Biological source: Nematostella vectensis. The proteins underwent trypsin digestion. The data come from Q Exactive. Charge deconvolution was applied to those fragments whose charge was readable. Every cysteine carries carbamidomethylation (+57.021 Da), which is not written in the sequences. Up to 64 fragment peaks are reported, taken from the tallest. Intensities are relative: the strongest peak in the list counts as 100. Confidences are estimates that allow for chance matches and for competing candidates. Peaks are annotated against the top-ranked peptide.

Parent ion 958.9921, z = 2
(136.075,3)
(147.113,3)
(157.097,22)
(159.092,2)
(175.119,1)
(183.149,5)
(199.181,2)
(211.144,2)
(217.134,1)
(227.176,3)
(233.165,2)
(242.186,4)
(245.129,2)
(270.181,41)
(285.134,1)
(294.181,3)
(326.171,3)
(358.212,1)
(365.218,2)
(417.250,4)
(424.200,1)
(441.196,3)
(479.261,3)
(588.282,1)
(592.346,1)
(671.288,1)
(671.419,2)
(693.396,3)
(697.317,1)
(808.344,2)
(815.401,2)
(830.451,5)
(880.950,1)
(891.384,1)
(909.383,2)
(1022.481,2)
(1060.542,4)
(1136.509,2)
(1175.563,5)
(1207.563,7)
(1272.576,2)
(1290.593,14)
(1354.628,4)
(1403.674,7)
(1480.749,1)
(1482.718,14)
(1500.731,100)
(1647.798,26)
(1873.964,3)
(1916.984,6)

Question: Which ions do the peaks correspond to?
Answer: 147.113 = y1; 157.097 = b1; 183.149 = int(PI-CO); 211.144 = int(PI); 217.134 = int(FP-CO); 242.186 = a2; 245.129 = int(FP); 270.181 = b2; 294.181 = y2; 326.171 = int(PID); 358.212 = int(LFP); 365.218 = y3; 417.250 = b3; 441.196 = int(PIDD); 479.261 = y4; 588.282 = y10 2+; 592.346 = y5; 671.288 = int(PIDDTE); 693.396 = y6; 815.401 = y14-H2O 2+; 830.451 = y7; 880.950 = y15 2+; 1060.542 = y9; 1175.563 = y10; 1272.576 = y11-H2O; 1290.593 = y11; 1403.674 = y12; 1482.718 = y13-H2O; 1500.731 = y13; 1647.798 = y14; 1916.984 = parent

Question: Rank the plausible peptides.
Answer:
- [Carbamyl]-LLFPIDDTEHTLNAFK (confidence 0.85)

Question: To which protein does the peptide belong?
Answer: UspA domain-containing protein (NEMVEDRAFT_v1g237410, A7SPH1), residues 7 to 22.

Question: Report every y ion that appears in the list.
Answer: y1, y2, y3, y4, y5, y6, y7, y9, y10, y11, y12, y13, y14 and y15.